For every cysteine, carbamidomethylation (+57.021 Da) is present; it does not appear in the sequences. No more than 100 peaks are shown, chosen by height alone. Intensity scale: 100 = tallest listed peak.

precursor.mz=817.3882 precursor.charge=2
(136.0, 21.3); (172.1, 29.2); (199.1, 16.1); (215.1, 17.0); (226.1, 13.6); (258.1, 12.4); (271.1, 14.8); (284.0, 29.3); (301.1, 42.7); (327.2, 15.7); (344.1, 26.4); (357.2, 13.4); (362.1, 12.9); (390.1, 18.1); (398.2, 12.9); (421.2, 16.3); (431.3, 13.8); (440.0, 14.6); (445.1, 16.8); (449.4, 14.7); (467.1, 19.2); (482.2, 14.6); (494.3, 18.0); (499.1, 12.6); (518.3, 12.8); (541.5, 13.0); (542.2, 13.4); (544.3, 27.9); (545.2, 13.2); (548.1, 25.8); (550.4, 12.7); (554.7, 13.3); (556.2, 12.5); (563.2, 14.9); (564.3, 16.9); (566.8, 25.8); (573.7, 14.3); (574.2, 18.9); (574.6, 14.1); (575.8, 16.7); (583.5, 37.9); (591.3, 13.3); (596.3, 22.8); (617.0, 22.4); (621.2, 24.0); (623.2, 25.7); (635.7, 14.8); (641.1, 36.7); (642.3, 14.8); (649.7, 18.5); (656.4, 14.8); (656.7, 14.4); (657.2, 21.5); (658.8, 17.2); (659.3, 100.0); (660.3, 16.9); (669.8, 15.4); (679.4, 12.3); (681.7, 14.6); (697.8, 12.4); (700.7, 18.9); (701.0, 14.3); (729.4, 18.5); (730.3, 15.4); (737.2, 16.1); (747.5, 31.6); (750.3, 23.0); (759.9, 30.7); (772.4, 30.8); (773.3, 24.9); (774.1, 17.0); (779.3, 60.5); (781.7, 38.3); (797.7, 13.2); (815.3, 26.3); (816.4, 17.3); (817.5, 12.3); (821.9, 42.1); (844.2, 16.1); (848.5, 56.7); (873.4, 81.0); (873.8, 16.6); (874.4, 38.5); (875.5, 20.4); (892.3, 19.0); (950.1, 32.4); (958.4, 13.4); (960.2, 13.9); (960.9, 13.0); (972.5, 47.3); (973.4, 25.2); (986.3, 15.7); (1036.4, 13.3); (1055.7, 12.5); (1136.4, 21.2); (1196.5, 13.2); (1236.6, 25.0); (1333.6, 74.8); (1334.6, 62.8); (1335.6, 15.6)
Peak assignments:
659.3	y5
772.4	y6 +I
873.4	y7 +T
972.5	y8 +V
1236.6	y10 +TY
1333.6	y11 +P
172.1	b2 +NG
301.1	b3 +E
398.2	b4 +P
499.1	b5 +T
284.0	b3-NH3
482.2	b5-NH3
958.4	b9-NH3
136.0	Imm-Y
660.3	y5 isotope
973.4	y8 isotope
1334.6	y11 isotope
Call: NGEPTYVTIPEEER
ID confidence: 99%
Modified residues: none; Intensity explained: 28%; Bond coverage: 8 of 13; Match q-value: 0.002; Organism: Trichodesmium erythraeum; Neutral mass: 1632.762 Da; Residues whose order the peaks leave open: N1-G2, P10-R14

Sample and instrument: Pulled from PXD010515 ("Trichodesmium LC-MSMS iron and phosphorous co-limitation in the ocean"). Organism(s): Trichodesmium erythraeum IMS101. Sample conditions: strain: IMS101. The protease used was trypsin. Spectra were acquired on Orbitrap Fusion. Expect fragment mass errors of up to 0.5 m/z.